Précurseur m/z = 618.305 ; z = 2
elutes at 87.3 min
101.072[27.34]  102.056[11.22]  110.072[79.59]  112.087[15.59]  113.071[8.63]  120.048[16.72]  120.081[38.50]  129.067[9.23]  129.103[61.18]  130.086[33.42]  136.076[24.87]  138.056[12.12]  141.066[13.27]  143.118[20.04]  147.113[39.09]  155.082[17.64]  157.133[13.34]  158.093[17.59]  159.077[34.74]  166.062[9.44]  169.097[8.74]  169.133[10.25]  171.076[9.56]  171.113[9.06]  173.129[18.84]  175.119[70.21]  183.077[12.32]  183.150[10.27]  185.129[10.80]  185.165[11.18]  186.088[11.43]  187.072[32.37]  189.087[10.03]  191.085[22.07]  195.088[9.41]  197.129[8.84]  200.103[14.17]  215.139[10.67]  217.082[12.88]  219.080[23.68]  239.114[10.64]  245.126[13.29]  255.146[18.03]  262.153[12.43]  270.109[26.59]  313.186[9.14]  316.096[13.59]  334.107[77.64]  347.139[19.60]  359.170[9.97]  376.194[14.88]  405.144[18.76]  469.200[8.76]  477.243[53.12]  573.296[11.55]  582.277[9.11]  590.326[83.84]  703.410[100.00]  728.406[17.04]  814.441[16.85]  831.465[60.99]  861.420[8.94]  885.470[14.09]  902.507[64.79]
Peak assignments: 101.072 is Imm-Q | 112.087 is Imm-R-NH3 | 158.093 is y1-NH3 | 159.077 is a2 | 175.119 is y1 | 187.072 is b2 | 191.085 is internal AM[Oxidation]-CO | 197.129 is internal LT-H2O | 200.103 is internal AQ | 215.139 is internal LT | 219.080 is internal AM[Oxidation] | 245.126 is y2-NH3 | 262.153 is y2 | 270.109 is b3-CH4SO | 313.186 is internal AQI | 316.096 is b3-H2O | 334.107 is b3 | 347.139 is internal M[Oxidation]AQ | 359.170 is y3-NH3 | 376.194 is y3 | 405.144 is b4 | 477.243 is y4 | 573.296 is y5-NH3 | 590.326 is y5 | 703.410 is y6 | 814.441 is y7-NH3 | 831.465 is y7 | 902.507 is y8
ID: DAM[Oxidation]AQILTNSR
Probability correct: 99%
Modified residues: oxidation on M3
Bond coverage: 9 of 10
From protein: Fumarate hydratase class I (L490_3902, A0ABR4RAP3)
Position in protein: 66-76

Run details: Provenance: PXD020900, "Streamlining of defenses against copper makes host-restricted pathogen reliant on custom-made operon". Sampled organism(s): Bordetella bronchiseptica. Sample details: material: cells; medium: Stainer-Scholte medium. The proteins had been digested by trypsin. The mass spectrometer used for acquisition was Q Exactive.